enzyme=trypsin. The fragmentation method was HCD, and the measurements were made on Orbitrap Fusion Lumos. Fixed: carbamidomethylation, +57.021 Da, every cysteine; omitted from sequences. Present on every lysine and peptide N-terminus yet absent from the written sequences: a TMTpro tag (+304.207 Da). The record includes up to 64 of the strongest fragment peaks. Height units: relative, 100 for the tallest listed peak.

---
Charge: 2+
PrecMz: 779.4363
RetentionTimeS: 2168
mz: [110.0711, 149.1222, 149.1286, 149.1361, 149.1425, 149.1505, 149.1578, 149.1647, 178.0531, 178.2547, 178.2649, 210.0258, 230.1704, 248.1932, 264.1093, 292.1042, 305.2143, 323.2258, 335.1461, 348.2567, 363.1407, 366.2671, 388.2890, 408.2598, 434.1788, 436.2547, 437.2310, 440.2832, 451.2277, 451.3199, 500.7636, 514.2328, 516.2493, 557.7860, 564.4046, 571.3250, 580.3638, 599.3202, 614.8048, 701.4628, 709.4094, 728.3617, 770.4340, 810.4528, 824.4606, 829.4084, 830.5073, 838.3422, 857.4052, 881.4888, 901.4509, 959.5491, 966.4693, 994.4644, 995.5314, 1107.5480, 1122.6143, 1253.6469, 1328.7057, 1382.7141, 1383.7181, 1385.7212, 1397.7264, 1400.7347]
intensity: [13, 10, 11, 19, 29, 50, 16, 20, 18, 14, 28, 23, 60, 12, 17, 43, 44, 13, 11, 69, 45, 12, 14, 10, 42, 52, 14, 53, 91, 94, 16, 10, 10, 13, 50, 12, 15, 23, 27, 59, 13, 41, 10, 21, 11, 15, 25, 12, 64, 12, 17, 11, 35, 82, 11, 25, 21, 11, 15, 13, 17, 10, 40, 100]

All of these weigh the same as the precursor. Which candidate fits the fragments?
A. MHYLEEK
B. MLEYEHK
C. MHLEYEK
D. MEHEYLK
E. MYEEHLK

MYEEHLK (E).

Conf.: 99%
Matched peaks: 451.3199 (y1), 564.4046 (y2), 701.4628 (y3), 830.5073 (y4), 959.5491 (y5), 1122.6143 (y6), 436.2547 (b1), 599.3202 (b2), 728.3617 (b3), 857.4052 (b4), 994.4644 (b5), 1107.5480 (b6), 408.2598 (a1), 571.3250 (a2), 829.4084 (a4), 966.4693 (a5), 770.4340 (parent-18^2), 110.0711 (imm. H), 305.2143 (tag ion)